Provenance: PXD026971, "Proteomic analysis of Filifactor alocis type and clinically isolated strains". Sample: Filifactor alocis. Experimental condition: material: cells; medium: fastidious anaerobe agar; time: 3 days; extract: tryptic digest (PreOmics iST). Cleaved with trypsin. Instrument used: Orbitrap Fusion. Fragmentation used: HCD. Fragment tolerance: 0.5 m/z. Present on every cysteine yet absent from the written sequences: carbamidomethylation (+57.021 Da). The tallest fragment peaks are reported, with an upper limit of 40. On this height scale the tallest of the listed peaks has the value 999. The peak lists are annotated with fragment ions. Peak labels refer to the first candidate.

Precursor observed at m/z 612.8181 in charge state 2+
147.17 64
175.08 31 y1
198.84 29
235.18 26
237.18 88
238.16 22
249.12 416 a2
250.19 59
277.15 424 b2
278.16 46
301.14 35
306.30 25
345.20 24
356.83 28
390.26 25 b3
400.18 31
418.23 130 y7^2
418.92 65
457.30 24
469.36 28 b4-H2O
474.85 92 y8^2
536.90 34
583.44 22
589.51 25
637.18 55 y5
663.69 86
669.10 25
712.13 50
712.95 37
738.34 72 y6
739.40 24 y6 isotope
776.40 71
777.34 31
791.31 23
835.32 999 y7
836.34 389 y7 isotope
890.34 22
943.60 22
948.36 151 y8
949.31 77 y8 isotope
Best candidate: YIIPTTTEMR
Probability correct: 99%
PTMs: none
Precursor mass error: -0.3 ppm
Intensity explained: 74%
Bond coverage: 5 of 9
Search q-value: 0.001
Protein match: ATP synthase, subunit C (HMPREF0389_01296, D6GT58)
Location: 339-348
Observed mass: 1223.622 Da